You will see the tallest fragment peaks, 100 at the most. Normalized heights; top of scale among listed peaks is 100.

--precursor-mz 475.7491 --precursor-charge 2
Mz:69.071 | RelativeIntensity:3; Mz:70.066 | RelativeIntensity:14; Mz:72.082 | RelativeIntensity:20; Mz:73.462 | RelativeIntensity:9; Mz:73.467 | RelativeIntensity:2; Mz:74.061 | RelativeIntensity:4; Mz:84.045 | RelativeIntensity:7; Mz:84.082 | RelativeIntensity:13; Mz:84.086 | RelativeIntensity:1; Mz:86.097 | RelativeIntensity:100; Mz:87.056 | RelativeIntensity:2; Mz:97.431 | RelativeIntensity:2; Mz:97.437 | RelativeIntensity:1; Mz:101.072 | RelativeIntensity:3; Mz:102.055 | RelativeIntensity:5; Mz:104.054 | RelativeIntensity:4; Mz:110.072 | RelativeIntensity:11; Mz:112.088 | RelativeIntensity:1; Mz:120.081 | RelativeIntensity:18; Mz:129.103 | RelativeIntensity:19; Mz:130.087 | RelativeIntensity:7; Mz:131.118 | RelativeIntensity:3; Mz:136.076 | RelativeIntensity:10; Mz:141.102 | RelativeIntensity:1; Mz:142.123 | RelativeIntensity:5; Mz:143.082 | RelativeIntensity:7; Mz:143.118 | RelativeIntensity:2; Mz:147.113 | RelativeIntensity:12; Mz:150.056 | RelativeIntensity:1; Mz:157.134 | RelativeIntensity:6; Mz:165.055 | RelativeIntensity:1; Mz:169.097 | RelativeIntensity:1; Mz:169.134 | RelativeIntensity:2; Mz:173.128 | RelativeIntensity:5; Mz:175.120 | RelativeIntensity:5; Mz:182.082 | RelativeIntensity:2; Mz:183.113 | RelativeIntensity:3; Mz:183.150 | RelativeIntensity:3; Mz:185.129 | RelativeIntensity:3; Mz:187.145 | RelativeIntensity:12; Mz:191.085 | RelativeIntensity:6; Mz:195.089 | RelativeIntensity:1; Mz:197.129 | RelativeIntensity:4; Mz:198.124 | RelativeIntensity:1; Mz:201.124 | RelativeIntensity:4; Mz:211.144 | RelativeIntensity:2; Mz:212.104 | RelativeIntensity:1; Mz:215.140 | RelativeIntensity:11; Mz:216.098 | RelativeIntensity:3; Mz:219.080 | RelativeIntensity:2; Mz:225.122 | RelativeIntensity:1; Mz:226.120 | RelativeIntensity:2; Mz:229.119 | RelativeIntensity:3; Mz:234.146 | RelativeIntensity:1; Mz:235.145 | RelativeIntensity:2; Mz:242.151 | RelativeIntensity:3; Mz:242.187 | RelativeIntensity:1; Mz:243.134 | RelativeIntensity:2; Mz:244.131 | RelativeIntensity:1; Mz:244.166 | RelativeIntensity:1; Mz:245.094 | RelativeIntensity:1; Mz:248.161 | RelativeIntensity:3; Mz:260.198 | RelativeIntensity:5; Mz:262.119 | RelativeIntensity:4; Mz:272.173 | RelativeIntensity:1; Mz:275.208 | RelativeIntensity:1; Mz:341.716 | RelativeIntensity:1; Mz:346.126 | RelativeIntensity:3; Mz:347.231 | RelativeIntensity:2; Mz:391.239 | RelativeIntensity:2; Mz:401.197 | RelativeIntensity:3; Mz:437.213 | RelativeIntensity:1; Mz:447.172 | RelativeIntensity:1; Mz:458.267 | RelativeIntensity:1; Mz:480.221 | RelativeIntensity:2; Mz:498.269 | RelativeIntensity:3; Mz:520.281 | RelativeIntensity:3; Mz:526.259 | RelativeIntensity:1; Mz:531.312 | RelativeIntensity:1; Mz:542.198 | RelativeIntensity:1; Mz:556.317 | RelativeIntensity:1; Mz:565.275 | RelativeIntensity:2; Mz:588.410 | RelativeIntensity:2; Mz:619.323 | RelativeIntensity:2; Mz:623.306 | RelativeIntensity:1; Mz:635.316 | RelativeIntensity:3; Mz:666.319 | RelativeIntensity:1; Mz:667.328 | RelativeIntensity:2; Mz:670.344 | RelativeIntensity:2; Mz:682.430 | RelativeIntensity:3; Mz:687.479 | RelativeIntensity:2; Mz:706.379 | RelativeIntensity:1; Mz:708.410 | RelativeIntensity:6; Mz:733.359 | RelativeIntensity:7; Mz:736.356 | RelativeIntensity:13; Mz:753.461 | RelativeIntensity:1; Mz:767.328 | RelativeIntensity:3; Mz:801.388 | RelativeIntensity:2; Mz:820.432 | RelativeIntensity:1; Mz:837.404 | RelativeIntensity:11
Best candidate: ITTDEMIK
Reliability: very high, 99%
Chemical formula: C40H71N9O15S
Share of listed intensity explained: 48%
Cleavages seen: 6 of 7
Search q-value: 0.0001
Species: Mus musculus
Peak assignments: 74.061 Imm-T, 84.045 Imm-E-H2O, 84.082 Imm-K-NH3, 86.097 Imm-L/I, 102.055 Imm-E, 104.054 Imm-M, 129.103 y1-H2O, 130.087 y1-NH3, 147.113 y1, 187.145 a2, 197.129 b2-H2O, 215.140 b2, 242.187 y2-H2O, 260.198 y2, 346.126 internal TDE, 391.239 y3, 447.172 internal TTDE, 520.281 y4, 736.356 y6, 837.404 y7

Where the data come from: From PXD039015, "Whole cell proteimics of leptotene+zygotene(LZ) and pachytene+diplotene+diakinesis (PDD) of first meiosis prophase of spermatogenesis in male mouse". The specimen is from Mus musculus. Protease for the digest: trypsin. The fragmentation method was HCD, and the measurements were made on Q Exactive Plus.